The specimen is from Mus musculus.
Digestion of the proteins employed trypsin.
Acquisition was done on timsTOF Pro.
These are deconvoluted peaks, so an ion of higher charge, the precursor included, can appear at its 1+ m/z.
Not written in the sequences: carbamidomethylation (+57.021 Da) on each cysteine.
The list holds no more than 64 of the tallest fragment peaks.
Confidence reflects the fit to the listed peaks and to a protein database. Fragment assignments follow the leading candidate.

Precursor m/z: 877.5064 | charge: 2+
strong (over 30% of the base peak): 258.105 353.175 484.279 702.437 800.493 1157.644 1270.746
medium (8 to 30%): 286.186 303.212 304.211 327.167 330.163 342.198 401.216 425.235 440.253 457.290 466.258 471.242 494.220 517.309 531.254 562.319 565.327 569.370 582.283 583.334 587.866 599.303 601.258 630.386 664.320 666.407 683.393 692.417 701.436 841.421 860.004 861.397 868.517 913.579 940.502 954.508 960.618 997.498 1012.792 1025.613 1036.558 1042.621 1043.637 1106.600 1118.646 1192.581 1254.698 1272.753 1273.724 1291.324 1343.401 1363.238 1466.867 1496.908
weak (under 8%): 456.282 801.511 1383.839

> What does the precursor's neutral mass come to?
1752.998 Da = 2 × (m/z − 1.00728).

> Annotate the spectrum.
b2 258.105
y2-NH3 286.186
y2 303.212
internal-LLD 342.198
b3-H2O 353.175
y3-NH3 401.216
a4 456.282
y8 2+ 457.290
b4-H2O 466.258
internal-LLDE 471.242
b4 484.279
y4 517.309
y5 630.386
y12 2+ 692.417
y6 701.436
y7 800.493
b7 841.421
precursor-H2O 2+ 868.517
y8 913.579
b8 954.508
y9-NH3 1025.613
b9-NH3 1036.558
y9 1042.621
b10-H2O 1106.600
y10 1157.644
y11 1270.746
y12 1383.839
y13 1496.908

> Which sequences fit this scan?
EQLLLDELVALVDKR
Posterior probability: 99%
Other possibilities: nothing close

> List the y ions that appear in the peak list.
y2, y4, y5, y6, y7, y8, y9, y10, y11, y12 and y13.